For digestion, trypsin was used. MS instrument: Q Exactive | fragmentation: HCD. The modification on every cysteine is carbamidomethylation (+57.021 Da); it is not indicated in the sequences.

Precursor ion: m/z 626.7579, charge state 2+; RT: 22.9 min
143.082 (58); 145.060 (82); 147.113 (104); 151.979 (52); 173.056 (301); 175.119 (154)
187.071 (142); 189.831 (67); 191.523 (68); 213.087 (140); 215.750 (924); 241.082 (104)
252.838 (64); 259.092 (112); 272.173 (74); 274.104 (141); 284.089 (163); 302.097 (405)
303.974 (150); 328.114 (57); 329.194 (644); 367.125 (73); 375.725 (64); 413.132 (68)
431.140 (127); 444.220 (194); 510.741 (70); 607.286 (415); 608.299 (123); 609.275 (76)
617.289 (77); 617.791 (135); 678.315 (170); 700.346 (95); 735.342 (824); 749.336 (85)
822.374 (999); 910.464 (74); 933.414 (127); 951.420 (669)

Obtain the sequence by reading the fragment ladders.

The precursor's neutral mass is 1251.501 Da, given m/z 626.7579 and charge 2+.

From the C-terminus, the y series, with water plus one proton (19.018) as its origin:
y1 175.119: +156.101 = R
y2 272.173: +97.054 = P
y3 329.194: +57.021 = G
y4 444.220: +115.026 = D
y5 607.286: +163.066 = Y
y6 678.315: +71.029 = A
y7 735.342: +57.027 = G
y8 822.374: +87.032 = S
y9 951.420: +129.046 = E
How far from the last y ion to MH+? 301.09 = tentatively D + W, order unknown

Series: b; read from: N-terminus; start: a proton (1.007):
b2 173.056: +172.049 = tentatively D + G, order unknown
b3 302.097: +129.041 = E
b4 431.140: +129.043 = E

From these steps alone: [172.049]EESGAYDGPR.

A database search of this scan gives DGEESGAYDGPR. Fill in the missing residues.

172.049 = DG (calculated 172.048)
Whole peptide: calculated 1251.500 Da, measured 1251.501.

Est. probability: 99%
Explained peaks: 822.374 = y8, 735.342 = y7, 951.420 = y9, 329.194 = y3, 607.286 = y5, 302.097 = b3, 173.056 = b2, 444.220 = y4, 678.315 = y6, 284.089 = b3-H2O, 175.119 = y1, 187.071 = int GE, 274.104 = a3, 431.140 = b4, 933.414 = y9-H2O, 259.092 = int EE, 241.082 = int EE-H2O, 145.060 = a2, 272.173 = y2, 413.132 = b4-H2O